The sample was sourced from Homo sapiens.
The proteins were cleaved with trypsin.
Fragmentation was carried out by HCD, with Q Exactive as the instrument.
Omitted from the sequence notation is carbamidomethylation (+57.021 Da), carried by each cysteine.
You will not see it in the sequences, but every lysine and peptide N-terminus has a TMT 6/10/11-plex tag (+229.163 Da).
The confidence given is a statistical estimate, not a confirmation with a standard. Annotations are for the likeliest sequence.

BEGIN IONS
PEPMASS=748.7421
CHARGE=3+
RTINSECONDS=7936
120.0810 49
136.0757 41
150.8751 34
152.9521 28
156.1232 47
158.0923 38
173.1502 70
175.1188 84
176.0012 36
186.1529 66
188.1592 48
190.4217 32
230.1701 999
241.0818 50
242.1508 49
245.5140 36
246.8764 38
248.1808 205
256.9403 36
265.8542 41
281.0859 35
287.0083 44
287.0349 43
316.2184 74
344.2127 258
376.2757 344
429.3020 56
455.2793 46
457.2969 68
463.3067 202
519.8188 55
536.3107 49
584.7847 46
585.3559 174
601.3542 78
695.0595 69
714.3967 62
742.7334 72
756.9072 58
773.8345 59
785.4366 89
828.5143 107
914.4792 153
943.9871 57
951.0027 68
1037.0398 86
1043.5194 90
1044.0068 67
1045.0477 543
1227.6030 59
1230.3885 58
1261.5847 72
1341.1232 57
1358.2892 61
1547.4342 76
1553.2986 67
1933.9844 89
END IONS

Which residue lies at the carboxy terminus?
Lysine, symbol K.

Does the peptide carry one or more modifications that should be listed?
Yes; dioxidation on W8.

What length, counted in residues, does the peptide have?
12 residues in total.

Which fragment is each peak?
y1 (376.2757); y2 (463.3067); y5 2+ (601.3542); y11 2+ (951.0027); b1 (344.2127); b2 (457.2969); b3 (585.3559); b4 (714.3967); b5 (785.4366); b6 (914.4792); b7 (1043.5194); b8 (1261.5847); y8-H2O 2+ (756.9072); a1 (316.2184); a2 (429.3020); precursor-H2O 3+ (742.7334); imm. Y (136.0757); tag ion (230.1701)

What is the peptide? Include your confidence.
NLQEAEEW[Dioxidation]YKSK
Probability: 90%

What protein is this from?
Vimentin (VIM, P08670), residues 283 to 294; the same sequence is also encoded elsewhere (other genes: 1).

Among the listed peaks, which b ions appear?
b1, b2, b3, b4, b5, b6, b7 and b8.

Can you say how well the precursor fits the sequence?
Taking 748.7420 as the calculated m/z, the error equals +0.1 ppm.

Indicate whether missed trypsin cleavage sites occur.
The missed-cleavage count is 1, with no cut after K10.